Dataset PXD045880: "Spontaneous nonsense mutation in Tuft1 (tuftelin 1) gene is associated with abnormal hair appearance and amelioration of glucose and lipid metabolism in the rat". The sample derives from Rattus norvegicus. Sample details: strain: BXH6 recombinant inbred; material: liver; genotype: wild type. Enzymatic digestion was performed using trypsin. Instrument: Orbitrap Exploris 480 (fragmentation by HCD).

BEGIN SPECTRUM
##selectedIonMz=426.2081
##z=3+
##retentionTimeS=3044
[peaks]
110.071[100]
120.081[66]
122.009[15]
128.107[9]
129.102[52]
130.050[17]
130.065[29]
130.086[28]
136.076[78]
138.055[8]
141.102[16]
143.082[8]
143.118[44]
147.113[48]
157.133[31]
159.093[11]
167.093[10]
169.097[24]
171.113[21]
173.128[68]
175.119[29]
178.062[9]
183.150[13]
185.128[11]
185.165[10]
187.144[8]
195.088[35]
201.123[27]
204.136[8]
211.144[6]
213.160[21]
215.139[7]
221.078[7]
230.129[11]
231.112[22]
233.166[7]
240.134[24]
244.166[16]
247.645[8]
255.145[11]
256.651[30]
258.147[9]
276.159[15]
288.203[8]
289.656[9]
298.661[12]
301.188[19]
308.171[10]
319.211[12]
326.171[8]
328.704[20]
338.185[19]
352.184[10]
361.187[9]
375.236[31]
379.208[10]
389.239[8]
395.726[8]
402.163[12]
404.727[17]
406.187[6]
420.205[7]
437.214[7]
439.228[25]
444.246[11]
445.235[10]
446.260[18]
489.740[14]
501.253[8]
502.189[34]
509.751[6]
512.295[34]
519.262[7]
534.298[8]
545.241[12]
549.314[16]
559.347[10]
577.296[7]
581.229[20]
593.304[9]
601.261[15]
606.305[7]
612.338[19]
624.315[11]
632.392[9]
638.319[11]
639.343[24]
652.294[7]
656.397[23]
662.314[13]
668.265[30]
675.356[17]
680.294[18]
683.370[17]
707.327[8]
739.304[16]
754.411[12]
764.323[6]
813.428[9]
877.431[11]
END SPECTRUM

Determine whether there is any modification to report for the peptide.
Yes, it carries cyclisation to pyroglutamate on the N-terminus.

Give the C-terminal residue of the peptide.
Arginine, written R.

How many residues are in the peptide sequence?
Length: 10 residues.

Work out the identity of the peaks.
175.119: y1
288.203: y2
375.236: y3
512.295: y4
256.651: y4^2+
675.356: y5
338.185: y5^2+
445.235: y7^2+
509.751: y8^2+
247.645: y4-18^2+
379.208: y6-17^2+
231.112: a2
420.205: prec-18^3+
110.071: Imm-H
120.081: Imm-F
136.076: Imm-Y

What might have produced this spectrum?
(-17.03)-QFEDVYHSLR (confidence 90%)

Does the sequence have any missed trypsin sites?
None were missed.